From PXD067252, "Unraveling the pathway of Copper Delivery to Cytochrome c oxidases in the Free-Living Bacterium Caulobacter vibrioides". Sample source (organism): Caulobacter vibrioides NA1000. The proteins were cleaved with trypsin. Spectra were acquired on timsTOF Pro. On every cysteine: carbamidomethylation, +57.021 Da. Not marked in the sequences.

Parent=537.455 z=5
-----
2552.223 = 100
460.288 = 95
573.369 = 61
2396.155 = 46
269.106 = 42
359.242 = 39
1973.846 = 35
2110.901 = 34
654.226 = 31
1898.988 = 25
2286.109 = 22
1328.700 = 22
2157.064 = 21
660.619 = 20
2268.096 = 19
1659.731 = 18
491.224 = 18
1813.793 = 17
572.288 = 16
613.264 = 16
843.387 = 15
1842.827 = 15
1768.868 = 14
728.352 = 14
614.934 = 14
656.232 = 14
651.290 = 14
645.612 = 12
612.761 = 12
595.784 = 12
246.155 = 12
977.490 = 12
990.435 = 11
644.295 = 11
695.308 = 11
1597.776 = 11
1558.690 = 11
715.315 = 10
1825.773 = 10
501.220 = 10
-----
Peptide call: MHEEEEIRGEDADREFHLTIAR
Confidence in the match: 0.99
Modified residues: none
Calculated mass: 2682.2456 Da
Explained intensity: 60%
From protein: GntR-family transcriptional regulator (CCNA_02904, A0A0H3CAZ4)
Species: Caulobacter vibrioides
Fragment assignments: 246.155 (y(2) +AR), 359.242 (y(3) +I), 460.288 (y(4) +T), 573.369 (y(5) +L), 1328.700 (y(11)), 1898.988 (y(16)), 2157.064 (y(18) +EE), 2286.109 (y(19) +E), 2552.223 (y(21) +HE), 269.106 (b(2) +MH), 656.232 (b(5) +EEE), 1973.846 (b(16)), 2110.901 (b(17) +H), 1768.868 (y(15)-NH3), 2268.096 (y(19)-H2O), 501.220 (internal-EEEI)